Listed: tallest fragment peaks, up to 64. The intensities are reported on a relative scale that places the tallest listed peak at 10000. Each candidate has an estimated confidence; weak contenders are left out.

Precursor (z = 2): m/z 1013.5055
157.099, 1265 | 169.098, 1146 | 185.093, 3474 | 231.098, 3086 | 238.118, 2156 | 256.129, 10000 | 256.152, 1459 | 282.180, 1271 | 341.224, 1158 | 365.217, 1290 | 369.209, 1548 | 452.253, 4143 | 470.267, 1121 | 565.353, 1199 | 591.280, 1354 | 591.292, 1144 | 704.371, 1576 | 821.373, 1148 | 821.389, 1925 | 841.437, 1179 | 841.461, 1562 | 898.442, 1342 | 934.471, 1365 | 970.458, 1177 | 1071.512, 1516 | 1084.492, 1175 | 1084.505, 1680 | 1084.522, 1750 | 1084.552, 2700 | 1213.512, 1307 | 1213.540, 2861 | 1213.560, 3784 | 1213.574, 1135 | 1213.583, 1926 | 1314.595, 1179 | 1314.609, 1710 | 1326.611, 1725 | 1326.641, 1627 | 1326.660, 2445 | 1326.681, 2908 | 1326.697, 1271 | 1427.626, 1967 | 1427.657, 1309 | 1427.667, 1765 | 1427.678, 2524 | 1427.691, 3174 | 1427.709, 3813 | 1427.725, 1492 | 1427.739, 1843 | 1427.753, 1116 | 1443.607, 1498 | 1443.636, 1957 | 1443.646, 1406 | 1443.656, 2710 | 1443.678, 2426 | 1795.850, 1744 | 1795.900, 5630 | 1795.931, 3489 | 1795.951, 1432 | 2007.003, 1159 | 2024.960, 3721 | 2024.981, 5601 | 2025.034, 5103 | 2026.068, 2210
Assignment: SPALTIENEHIRATFDPD (prob. 98%)
Chemical formula: C88H136N24O31
Monoisotopic mass: 2024.9803 Da
Intensity explained: 30%
From protein: Lysosomal alpha-mannosidase (MAN2B1, O00754)
Protein positions: 602-619
Taxon: Homo sapiens
Stretches of unproven order: S1-P2, N8-E9, R12-D16, P17-D18
Matched peaks: 231.098 is y2 +PD; 821.373 is y7; 934.471 is y8 +I; 1071.512 is y9 +H; 1314.609 is y11 +NE; 1443.646 is y12 +E; 185.093 is b2 +SP; 256.129 is b3 +A; 369.209 is b4 +L; 470.267 is b5 +T; 1795.900 is b16; 898.442 is b16^2; 238.118 is b3-H2O; 452.253 is b5-H2O; 157.099 is a2; 282.180 is internal PAL

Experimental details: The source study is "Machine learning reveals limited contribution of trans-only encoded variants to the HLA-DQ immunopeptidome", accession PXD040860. organism=Homo sapiens. Conditions of this sample: run type: fraction series; strain: IHW09072; material: HLA-homozygous B lymphoblastoid cells; medium: RPMI with 15% fetal bovine serum and sodium pyruvate; extract: HLA-DQ-bound peptides (SPVL3 antibody affinity eluate); fraction: RP-HPLC fraction 22. No protease was used to prepare these peptides. The experiment used TripleTOF 5600 as its mass spectrometer.